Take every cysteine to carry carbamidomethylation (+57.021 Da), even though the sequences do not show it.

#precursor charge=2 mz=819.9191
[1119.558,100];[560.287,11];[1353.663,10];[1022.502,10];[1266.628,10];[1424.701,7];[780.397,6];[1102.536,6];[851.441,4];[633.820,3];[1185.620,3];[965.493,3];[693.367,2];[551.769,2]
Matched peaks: y10 = 1119.56, y10(2+) = 560.29, y12 = 1353.66, y9 = 1022.50, y11 = 1266.63, y13 = 1424.70, y6 = 780.40, y10-NH3 = 1102.54, y7 = 851.44, y11(2+) = 633.82, y8 = 965.49, y5 = 693.37, y10-NH3(2+) = 551.77
Shortlist: {"ITASFPGNASYNIQR": "confident"}
Elemental formula: C72H111N21O23 | Calculated monoisotopic mass: 1637.8162 Da | Precursor error: +4.6 ppm | Bonds covered: 9 of 14 | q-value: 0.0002 | Observed mass: 1637.824 Da | Stretches of unproven order: I1-T2, Y11-R15

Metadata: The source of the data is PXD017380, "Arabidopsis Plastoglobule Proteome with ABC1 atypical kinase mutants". The sample is from Arabidopsis thaliana. The sample: strain: Col-0; time: 2.5 weeks growth; medium: soil, 16 hour photoperiod. The protease used was trypsin. Instrument for these spectra: Q Exactive.